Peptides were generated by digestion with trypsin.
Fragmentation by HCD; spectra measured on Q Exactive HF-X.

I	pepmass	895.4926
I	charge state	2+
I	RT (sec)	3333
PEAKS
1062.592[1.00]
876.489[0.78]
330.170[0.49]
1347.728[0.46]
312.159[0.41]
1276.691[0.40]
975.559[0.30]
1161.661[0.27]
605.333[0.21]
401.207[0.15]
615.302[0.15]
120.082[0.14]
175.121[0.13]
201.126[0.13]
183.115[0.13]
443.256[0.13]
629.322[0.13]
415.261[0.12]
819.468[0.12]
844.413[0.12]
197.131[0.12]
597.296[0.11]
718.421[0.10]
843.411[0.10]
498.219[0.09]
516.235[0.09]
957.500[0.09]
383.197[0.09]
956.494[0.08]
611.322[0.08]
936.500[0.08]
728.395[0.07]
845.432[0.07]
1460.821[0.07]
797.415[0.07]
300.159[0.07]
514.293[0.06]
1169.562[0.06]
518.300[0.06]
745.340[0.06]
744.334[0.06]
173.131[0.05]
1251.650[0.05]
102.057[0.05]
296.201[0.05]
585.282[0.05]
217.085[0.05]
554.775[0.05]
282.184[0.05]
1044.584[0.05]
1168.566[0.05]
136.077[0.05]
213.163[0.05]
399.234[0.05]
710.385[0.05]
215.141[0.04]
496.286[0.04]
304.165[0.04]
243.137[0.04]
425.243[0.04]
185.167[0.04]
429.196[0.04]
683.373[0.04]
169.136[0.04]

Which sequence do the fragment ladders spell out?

Precursor at m/z 895.4926 and 2+, hence neutral mass 1788.971 Da.

In the y series, reading runs from the C-terminus and begins at water plus a proton (19.018):
y1 175.121: +156.103 = R
y2 304.165: +129.044 = E
y4 518.300: +214.135 = a gap (could be L/I + T, in either order)
y5 605.333: +87.033 = S
y6 718.421: +113.088 = L/I
y7 819.468: +101.047 = T
y8 876.489: +57.021 = G
y9 975.559: +99.070 = V
y10 1062.592: +87.033 = S
y11 1161.661: +99.069 = V
y12 1276.691: +115.030 = D
y13 1347.728: +71.037 = A
y14 1460.821: +113.093 = L/I
Last y -> MH+ (whole peptide): 329.16 = unidentified residues

From a start of one proton (1.007), the b ions read from the N-terminal end:
b2 201.126: +200.119 = a gap (could be L/I + S, or T + V, in either order)
b3 330.170: +129.044 = E
b4 443.256: +113.086 = L/I
b5 514.293: +71.037 = A
b6 629.322: +115.029 = D
b7 728.395: +99.073 = V

Putting the steps together: [200.119]ELADVSVGTLS[214.135]ER. This is not a full sequence. Read L as L or I.

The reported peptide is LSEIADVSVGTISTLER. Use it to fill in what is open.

The gap of 200.119 is LS, calculated 200.116.
The gap of 214.135 is TL, calculated 214.132.
Total: 1788.947 Da calculated, 1788.971 Da from the precursor.

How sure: firm
Fragment annotation: 102.057 = Imm-E; 173.131 = a2; 175.121 = y1; 183.115 = b2-H2O; 197.131 = int TI-H2O; 201.126 = b2; 215.141 = int TI; 217.085 = int SE; 243.137 = int EI; 300.159 = int IAD; 304.165 = y2; 312.159 = b3-H2O; 330.170 = b3; 401.207 = int SEIA; 415.261 = a4; 425.243 = b4-H2O; 443.256 = b4; 496.286 = b5-H2O; 514.293 = b5; 518.300 = y4; 605.333 = y5; 629.322 = b6; 710.385 = b7-H2O; 718.421 = y6; 728.395 = b7; 797.415 = b8-H2O; 819.468 = y7; 876.489 = y8; 975.559 = y9; 1044.584 = y10-H2O; 1062.592 = y10; 1161.661 = y11; 1276.691 = y12; 1347.728 = y13; 1460.821 = y14